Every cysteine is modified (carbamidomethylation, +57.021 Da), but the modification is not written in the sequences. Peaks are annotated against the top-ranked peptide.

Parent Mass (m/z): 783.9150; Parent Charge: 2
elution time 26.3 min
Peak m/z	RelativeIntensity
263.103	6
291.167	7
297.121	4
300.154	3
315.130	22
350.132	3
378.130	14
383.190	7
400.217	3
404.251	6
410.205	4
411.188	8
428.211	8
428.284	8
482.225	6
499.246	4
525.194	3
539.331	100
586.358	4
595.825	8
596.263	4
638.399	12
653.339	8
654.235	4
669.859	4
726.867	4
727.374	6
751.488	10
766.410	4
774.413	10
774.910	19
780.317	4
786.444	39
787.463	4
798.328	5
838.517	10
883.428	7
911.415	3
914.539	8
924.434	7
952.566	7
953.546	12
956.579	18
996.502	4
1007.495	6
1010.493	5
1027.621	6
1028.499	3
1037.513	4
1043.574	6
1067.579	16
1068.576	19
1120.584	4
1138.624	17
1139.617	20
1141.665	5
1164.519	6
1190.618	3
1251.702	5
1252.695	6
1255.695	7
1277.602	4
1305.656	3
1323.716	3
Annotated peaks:
y5	539.331
y6 +V	638.399
y7 +L	751.488
y8 +S	838.517
y9 +N[Deamidated]	953.546
y10 +D	1068.576
y11 +A	1139.617
y12 +L	1252.695
y13 +A	1323.716
b3 +QDA	315.130
b4 +L	428.211
b5 +A	499.246
b10	1028.499
b3-H2O	297.121
b4-H2O	410.205
b4-NH3	411.188
b5-NH3	482.225
b6-H2O	596.263
b8-H2O	798.328
b9-H2O	911.415
b10-H2O	1010.493
a4	400.217
prec-H2O^2+	774.910
DAL internal	300.154
Proposed peptide: QDALADN[Deamidated]SLVPPVAR, 65%; else QDALADNSLVPPVAR via the M+1 peak, 25%
Deamidation and a 13C precursor both add about 1 Da.
From protein: cytochrome-c oxidase (coxB, Q1CZF2) | Position in protein: 221-235 | Observed mass: 1565.815 Da

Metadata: The analysed material came from Myxococcus xanthus DK 1622. Recorded for this sample: strain: DK1622 background; material: cells. Peptides were generated by digestion with trypsin. For these measurements the instrument was Orbitrap Exploris 480 and fragmentation was done by HCD.